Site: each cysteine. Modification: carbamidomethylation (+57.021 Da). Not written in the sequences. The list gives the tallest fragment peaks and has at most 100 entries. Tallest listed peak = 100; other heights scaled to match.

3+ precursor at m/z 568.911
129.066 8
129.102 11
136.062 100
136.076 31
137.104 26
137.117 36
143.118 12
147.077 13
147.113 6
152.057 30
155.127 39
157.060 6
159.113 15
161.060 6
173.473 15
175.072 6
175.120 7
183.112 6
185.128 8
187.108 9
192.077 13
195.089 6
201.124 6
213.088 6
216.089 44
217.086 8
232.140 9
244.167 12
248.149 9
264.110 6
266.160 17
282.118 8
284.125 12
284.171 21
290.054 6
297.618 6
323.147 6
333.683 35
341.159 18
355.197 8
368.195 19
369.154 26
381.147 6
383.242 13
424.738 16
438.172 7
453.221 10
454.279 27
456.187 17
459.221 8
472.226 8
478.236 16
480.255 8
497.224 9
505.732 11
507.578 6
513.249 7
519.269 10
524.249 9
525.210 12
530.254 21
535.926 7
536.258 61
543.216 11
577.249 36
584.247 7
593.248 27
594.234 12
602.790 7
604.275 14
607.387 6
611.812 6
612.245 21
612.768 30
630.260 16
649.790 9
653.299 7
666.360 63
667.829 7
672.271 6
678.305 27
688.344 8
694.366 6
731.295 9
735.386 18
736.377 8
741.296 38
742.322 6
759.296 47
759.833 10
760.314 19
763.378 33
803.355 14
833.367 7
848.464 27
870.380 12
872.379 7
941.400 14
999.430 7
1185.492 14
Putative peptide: SSGHSSSELS[Phospho]PDAVEK[Label:13C(6)15N(2)]
ID confidence: 99%
Alternatives: none
PTMs: phosphorylation on S10 and a heavy SILAC label on K16
Backbone bonds with an ion: 11 of 15
Measured neutral mass: 1703.711 Da
Order taken from the database: G3-H4, S7-E8, P11-D12
Ions assigned:
- y6, 666.360
- precursor-98(3+), 536.258
- b8, 759.296
- y1, 155.127
- y1-18, 137.117
- b12-98(2+), 577.249
- y6(2+), 333.683
- b13-98(2+), 612.768
- y4, 454.279
- y8-98, 848.464
- b4, 369.154
- b7-18, 612.245
- y2, 284.171
- y7-98(2+), 368.195
- a4, 341.159
- y7-98, 735.386
- b5, 456.187
- y2-18, 266.160
- y8-98(2+), 424.738
- b10-98, 941.400
- y3, 383.242
- a2, 147.077
- int(PDA), 284.125
- b6-18, 525.210
- b6, 543.216
- a8, 731.295
- y7-98 M+1, 736.377
- int(SE), 217.086
- int(SGH), 282.118
- b9, 872.379
- b5-18, 438.172
- int(PD), 213.088
- b2-18, 157.060
- b2, 175.072
- int(GH), 195.089
- int(SGH-18), 264.110

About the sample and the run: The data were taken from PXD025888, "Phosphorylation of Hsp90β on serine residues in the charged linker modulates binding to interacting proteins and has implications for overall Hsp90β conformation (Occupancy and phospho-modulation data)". Organism: Homo sapiens. Spectra from Orbitrap Fusion.